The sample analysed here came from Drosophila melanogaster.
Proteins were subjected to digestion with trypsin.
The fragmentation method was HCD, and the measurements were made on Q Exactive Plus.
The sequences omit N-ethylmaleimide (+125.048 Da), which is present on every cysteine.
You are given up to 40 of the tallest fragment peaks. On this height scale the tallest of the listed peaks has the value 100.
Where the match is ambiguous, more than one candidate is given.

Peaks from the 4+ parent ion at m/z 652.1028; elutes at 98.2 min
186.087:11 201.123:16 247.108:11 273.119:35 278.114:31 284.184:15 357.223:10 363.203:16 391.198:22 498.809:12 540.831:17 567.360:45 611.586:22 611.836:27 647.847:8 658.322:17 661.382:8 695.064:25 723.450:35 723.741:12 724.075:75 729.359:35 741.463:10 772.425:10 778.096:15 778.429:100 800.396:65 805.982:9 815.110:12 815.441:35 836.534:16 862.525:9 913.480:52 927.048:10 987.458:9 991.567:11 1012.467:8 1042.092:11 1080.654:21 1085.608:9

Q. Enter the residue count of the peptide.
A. 23 residues in total.

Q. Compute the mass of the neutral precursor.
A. 2604.382 Da, obtained as 4 × (m/z − 1.00728).

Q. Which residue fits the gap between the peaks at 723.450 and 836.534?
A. The difference is 113.084, which corresponds to leucine or isoleucine (L/I), residue mass 113.084.

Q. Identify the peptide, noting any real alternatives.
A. SGQYSTEELEK(+8)EK(+8)PFLGVPITTK(+8), 99%

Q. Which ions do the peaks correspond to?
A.
- 186.087: internal-GQ
- 273.119: b3
- 284.184: y5^2+
- 357.223: y3
- 540.831: y10^2+
- 567.360: y5
- 647.847: prec-NH3^4+
- 661.382: y17^3+
- 695.064: y18^3+
- 723.450: y7
- 724.075: y19^3+
- 741.463: y13^2+
- 778.429: y20^3+
- 805.982: y14^2+
- 836.534: y8
- 862.525: y15^2+
- 927.048: y16^2+
- 991.567: y17^2+
- 1042.092: y18^2+
- 1080.654: y10
- 1085.608: y19^2+

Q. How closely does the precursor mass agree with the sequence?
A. Calc. m/z 652.1010, error +2.8 ppm.

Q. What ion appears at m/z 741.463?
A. The peak at m/z 741.463 is y13^2+: the last 13 residues (KEKPFLGVPITTK), charge 2+.

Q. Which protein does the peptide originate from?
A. LD05247p (Dmel\CG8839, Q7K2E1), residues 106 to 128.